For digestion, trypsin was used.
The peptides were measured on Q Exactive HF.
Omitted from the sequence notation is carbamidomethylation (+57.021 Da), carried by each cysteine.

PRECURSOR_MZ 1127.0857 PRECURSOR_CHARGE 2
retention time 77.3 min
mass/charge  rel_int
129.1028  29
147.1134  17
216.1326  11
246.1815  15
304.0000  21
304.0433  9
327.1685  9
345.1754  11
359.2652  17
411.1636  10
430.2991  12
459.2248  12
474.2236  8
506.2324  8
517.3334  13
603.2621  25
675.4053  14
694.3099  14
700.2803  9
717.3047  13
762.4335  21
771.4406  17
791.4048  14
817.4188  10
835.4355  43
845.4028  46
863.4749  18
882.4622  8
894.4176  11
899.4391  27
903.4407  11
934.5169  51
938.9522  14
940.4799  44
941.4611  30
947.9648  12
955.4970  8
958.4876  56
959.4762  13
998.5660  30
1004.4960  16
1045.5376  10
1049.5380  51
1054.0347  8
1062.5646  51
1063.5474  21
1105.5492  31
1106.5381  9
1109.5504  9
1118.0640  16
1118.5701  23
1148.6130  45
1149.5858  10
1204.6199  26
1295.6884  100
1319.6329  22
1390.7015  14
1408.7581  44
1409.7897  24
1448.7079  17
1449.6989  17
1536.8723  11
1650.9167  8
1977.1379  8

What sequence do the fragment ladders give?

The precursor, m/z 1127.0857 with charge state 2+, has neutral mass 2252.157 Da.

y series, read from the C-terminus, beginning at water plus a proton (19.018):
y1 147.1134: +128.0956 = K
y2 246.1815: +99.0681 = V
y3 359.2652: +113.0837 = L/I
y4 430.2991: +71.0339 = A
y5 517.3334: +87.0343 = S
y7 675.4053: +158.0719 = possibly A + S, or G + T (order not shown)
y8 762.4335: +87.0282 = S
y9 863.4749: +101.0414 = T
y10 934.5169: +71.0420 = A
y11 1049.5380: +115.0211 = D
y12 1148.6130: +99.0750 = V
y13 1295.6884: +147.0754 = F
y14 1408.7581: +113.0697 = L/I
y15 1536.8723: +128.1142 = K
y16 1650.9167: +114.0444 = N
From the last y ion to the intact peptide (MH+): 602.25 = unidentified residues

b ions in order from the N-terminus, measured from a proton (1.007):
b2 216.1326: +215.1253 = possibly K + S (order not shown)
b3 345.1754: +129.0428 = E
b4 474.2236: +129.0482 = E
b5 603.2621: +129.0385 = E
b6 717.3047: +114.0426 = N
b7 845.4028: +128.0981 = K
b8 958.4876: +113.0848 = L/I
b9 1105.5492: +147.0616 = F
b10 1204.6199: +99.0707 = V
b11 1319.6329: +115.0130 = D

Reading, N- to C-terminus: (215.1253 Da)EEENKLFVDATS(158.0719 Da)SALVK (unresolved stretches are given as masses). Each L may be isoleucine.

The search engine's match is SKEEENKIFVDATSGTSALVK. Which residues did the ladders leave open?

- SK: calculated 215.127, observed 215.1253
- GT: calculated 158.069, observed 158.0719
The whole peptide comes to 2252.154 Da, against 2252.157 measured.

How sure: very strong
Ion assignments: y13+ = 1295.69 | b8+ = 958.49 | y11+ = 1049.54 | y10+ = 934.52 | b7+ = 845.40 | y12+ = 1148.61 | b8-H2O+ = 940.48 | y14+ = 1408.76 | b9+ = 1105.55 | b8-NH3+ = 941.46 | y1-H2O+ = 129.10 | b10+ = 1204.62 | b5+ = 603.26 | p-NH3++ = 1118.57 | b11+ = 1319.63 | y8+ = 762.43 | y9+ = 863.47 | y3+ = 359.27 | y1+ = 147.11 | b19++ = 1004.50 | p-H2O++ = 1118.06 | y2+ = 246.18 | y7+ = 675.41 | b18-H2O++ = 938.95 | b12+ = 1390.70 | y5+ = 517.33 | b6+ = 717.30 | b18++ = 947.96 | y4+ = 430.30 | b17-H2O++ = 903.44 | b2+ = 216.13 | b3+ = 345.18 | y15+ = 1536.87 | b20-NH3++ = 1045.54 | b3-H2O+ = 327.17 | b6-NH3+ = 700.28 | y16+ = 1650.92 | b4+ = 474.22 | b20++ = 1054.03